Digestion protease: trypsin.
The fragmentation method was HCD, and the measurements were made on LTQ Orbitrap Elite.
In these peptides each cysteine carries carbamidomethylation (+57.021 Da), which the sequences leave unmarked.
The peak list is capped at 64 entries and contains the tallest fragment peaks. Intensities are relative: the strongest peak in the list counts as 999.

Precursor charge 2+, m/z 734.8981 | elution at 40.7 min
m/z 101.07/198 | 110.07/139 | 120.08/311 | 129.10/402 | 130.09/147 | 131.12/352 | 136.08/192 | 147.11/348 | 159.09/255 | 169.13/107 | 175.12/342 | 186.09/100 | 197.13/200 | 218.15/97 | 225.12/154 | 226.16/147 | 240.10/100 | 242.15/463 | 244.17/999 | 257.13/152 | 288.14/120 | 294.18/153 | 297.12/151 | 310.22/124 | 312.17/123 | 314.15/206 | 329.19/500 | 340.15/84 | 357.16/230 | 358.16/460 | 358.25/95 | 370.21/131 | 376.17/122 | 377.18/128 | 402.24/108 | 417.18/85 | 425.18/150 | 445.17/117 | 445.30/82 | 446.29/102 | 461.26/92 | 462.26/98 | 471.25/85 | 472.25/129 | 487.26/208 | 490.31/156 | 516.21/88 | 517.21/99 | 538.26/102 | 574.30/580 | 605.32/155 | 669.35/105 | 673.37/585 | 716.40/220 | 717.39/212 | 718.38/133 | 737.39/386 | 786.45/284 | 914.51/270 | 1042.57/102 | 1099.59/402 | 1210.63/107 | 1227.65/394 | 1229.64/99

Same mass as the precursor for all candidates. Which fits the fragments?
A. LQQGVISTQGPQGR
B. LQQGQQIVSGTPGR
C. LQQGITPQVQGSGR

B = LQQGQQIVSGTPGR. Ion types: b and y; matched: 7 for A, 12 for B and 6 for C.

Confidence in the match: 0.99
Fragment annotation: 101.07 Q immonium | 175.12 y1 | 225.12 b2-NH3 | 242.15 b2 | 312.17 y3-NH3 | 314.15 QQG internal | 329.19 y3 | 370.21 b3 | 487.26 y5 | 538.26 b5-NH3 | 574.30 y6 | 605.32 y12-H2O++ | 669.35 y13-H2O++ | 673.37 y7 | 786.45 y8 | 914.51 y9 | 1042.57 y10 | 1099.59 y11 | 1210.63 y12-NH3 | 1227.65 y12